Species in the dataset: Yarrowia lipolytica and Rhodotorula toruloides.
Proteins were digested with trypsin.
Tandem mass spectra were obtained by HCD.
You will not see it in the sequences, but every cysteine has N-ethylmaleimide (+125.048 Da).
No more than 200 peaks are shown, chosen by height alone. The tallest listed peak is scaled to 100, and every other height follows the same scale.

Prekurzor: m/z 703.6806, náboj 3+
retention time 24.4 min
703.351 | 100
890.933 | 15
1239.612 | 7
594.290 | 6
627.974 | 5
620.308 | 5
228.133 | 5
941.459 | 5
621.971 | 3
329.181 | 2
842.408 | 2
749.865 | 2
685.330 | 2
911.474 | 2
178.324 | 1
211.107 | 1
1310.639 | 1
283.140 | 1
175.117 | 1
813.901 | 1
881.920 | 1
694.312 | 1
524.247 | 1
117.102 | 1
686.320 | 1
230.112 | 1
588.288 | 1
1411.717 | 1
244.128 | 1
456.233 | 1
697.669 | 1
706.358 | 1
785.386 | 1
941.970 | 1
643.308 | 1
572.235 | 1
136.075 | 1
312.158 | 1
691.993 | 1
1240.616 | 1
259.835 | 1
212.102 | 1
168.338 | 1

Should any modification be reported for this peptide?
No modifications to list.

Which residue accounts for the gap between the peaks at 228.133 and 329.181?
The gap comes to 101.048. The residue that fits is threonine (T), residue mass 101.048.

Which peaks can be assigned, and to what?
- y1, 175.117
- b2-17, 211.107
- int(PGG), 212.102
- b2, 228.133
- int(QT), 230.112
- int(PGGA), 283.140
- b3-17, 312.158
- b3, 329.181
- y8(2+), 456.233
- int(PTHST), 524.247
- b7-17, 594.290
- y12(2+), 620.308
- y20(3+), 627.974
- precursor-18(3+), 697.669
- y14(2+), 706.358
- y15(2+), 749.865
- y16(2+), 785.386
- y17(2+), 813.901
- y18(2+), 842.408
- y19-18(2+), 881.920
- y19(2+), 890.933
- y8, 911.474
- y20(2+), 941.459
- y12, 1239.612
- y12 13C, 1240.616
- y13, 1310.639
- y14, 1411.717

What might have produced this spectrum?
VQTPGGASTAPSGSPTHSTVNR
Certainty: firm
Also possible: -